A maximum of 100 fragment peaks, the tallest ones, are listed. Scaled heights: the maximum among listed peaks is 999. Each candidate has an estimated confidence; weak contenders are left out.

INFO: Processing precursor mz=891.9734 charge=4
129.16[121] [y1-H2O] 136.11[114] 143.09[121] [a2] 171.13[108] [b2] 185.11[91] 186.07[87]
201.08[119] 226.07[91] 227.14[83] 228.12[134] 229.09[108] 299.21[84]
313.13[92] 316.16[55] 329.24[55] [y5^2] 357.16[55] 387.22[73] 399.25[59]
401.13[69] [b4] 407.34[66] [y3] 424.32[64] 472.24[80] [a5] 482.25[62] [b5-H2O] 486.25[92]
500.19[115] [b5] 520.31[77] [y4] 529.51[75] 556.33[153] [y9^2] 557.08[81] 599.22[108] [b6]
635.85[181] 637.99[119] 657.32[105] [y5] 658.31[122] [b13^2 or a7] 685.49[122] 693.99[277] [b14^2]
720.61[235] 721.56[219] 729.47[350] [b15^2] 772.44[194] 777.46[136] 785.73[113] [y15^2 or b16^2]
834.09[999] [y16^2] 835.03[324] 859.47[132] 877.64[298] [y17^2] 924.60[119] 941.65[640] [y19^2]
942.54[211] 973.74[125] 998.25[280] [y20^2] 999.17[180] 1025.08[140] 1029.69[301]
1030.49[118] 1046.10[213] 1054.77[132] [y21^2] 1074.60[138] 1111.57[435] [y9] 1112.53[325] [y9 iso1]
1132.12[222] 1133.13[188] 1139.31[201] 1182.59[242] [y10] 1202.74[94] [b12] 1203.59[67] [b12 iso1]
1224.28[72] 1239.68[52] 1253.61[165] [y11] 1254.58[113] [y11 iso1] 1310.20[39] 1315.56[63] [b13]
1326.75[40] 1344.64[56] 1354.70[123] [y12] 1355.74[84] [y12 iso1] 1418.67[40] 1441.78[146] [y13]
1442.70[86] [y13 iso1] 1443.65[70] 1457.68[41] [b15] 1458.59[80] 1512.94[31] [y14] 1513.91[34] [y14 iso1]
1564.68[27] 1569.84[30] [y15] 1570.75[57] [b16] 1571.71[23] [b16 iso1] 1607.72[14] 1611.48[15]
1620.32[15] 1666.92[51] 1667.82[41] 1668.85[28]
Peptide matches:
  LGTEVVSDKDGTIAALLGASPGASTAAPIMLHLMEK [0.99]
Modifications: none; Chemical formula: C155H262N40O51S2; Theoretical neutral mass: 3563.8579 Da; Precursor mass error: +1.8 ppm; Neutral mass: 3563.864 Da; Order not fixed by the main ion series: L1-G2, T3-E4, S7-T12, G18-A19, P28-L31, M34-K36

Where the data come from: Digested with trypsin. The measurements used Orbitrap Fusion as the mass spectrometer and HCD for fragmentation. Fragments were measured at unit resolution, so match them within 0.5 m/z.